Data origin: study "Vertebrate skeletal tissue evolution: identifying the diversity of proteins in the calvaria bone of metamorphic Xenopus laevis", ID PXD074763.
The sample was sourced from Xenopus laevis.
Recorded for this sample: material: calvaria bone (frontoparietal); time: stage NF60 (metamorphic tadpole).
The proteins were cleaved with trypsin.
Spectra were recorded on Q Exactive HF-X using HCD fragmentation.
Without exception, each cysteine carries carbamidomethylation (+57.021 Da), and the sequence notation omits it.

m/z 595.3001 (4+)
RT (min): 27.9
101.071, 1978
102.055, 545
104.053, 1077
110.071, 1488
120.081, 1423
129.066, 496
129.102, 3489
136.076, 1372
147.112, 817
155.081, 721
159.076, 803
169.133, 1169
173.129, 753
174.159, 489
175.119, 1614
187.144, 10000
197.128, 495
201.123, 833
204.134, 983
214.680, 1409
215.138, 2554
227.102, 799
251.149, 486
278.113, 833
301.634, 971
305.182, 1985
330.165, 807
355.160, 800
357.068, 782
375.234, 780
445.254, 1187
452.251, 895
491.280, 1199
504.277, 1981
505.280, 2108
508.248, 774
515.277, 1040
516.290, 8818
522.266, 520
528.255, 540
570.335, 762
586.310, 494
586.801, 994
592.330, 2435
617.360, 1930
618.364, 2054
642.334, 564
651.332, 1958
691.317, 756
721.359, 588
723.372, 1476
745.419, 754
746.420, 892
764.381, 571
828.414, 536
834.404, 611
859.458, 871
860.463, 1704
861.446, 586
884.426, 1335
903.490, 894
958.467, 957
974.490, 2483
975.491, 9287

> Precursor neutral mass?
The neutral mass is 2377.171 Da, from (m/z − 1.00728) × 4.

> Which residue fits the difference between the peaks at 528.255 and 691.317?
The two peaks differ by 163.062; this matches tyrosine (Y), residue mass 163.063.

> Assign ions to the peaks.
101.071: imm(Q)
102.055: imm(E)
104.053: imm(M)
110.071: imm(H)
129.102: y1-H2O
136.076: imm(Y)
147.112: y1
204.134: y2
278.113: b2
305.182: y3
491.280: y5
528.255: b4
592.330: y6
642.334: b12-H2O++
651.332: b12++
691.317: b5
723.372: y7
764.381: b14++
828.414: b15++
834.404: y8-NH3

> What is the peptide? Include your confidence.
1. YNIHYKPVSAAGPEQMTSVTGK (firm, 99%)

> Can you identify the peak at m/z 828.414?
The ion at m/z 828.414 is b15++, corresponding to the first 15 residues (YNIHYKPVSAAGPEQ), charge 2+.

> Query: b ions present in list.
b2, b4, b5, b12, b14 and b15.

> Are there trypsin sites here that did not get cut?
None.